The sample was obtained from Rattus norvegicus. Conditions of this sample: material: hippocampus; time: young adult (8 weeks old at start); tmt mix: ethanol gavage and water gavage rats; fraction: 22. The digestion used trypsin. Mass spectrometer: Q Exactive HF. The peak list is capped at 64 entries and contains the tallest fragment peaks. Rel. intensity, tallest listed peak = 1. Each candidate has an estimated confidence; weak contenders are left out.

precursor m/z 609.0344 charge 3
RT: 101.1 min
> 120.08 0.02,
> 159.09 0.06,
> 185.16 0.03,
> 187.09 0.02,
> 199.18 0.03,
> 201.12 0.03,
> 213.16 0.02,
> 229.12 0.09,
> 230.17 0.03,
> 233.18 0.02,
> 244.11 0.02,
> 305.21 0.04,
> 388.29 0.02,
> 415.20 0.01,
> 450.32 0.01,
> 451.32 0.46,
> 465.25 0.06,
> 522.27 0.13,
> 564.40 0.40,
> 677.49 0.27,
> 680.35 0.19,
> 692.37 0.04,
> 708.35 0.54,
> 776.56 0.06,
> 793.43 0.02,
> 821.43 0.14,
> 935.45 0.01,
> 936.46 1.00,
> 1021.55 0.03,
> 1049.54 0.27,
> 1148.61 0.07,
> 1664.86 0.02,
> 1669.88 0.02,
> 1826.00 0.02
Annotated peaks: 451.32 -> y1 +K[TMTpro] | 564.40 -> y2 +L | 677.49 -> y3 +L | 776.56 -> y4 +V | 465.25 -> b1 +[TMTpro]-C[Carbamidomethyl] | 522.27 -> b2 +G | 708.35 -> b3 +W | 821.43 -> b4 +L | 936.46 -> b5 +D | 1049.54 -> b6 +L | 1148.61 -> b7 +V | 680.35 -> a3 | 793.43 -> a4 | 1021.55 -> a6 | 185.16 -> internal-LV-CO | 201.12 -> internal-LD-CO | 213.16 -> internal-LV | 229.12 -> internal-LD | 244.11 -> internal-GW | 415.20 -> internal-WLD | 159.09 -> W immonium | 305.21 -> whole tag
Assignment: [TMTpro]-C[Carbamidomethyl]GWLDLVLLK[TMTpro]
How sure: confident, 99%
Modifications: a TMTpro tag on the N-terminus, carbamidomethylation on C1 and a TMTpro tag on K10; Calculated monoisotopic mass: 1824.0829 Da; Cleavages seen: 9 of 9; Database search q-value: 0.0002; Species: Rattus norvegicus; Measured neutral mass: 1824.081 Da; Order not shown by the fragments: none